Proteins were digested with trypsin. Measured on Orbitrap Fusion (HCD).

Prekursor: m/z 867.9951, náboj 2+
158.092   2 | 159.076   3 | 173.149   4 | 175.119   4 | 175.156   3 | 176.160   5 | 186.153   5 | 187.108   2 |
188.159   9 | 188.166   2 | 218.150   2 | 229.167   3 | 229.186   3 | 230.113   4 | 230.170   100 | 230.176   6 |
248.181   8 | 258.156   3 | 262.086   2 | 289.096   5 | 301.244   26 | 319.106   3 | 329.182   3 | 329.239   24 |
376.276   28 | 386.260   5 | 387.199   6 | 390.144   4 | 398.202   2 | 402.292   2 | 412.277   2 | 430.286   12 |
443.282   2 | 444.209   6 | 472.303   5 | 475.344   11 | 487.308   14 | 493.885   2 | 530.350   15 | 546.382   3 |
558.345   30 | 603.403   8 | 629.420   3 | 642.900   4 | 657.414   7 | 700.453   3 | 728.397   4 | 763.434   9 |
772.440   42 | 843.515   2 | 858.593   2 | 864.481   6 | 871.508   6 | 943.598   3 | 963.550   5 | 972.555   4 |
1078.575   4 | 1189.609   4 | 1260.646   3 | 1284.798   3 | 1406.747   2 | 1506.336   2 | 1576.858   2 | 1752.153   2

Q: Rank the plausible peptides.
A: (tmt)-VTGAVDVTC(cam)GAVK(tmt), probability 0.99

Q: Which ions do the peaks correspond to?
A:
TG internal 159.08
TGA internal 230.11
tag ion 230.17
TC(cam) internal 262.09
C(cam)GA internal 289.10
a1 301.24
TC(cam)G internal 319.11
TGAV internal 329.18
b1 329.24
y1 376.28
TC(cam)GA internal 390.14
a2 402.29
b2-H2O 412.28
b2 430.29
y2 475.34
b3 487.31
a4 530.35
y3 546.38
b4 558.35
y4 603.40
a5 629.42
b5 657.41
y5 763.43
b6 772.44
a7 843.52
y6 864.48
b7 871.51
y7 963.55
b8 972.56
y8 1078.58
b10 1189.61
b11 1260.65
y12 1406.75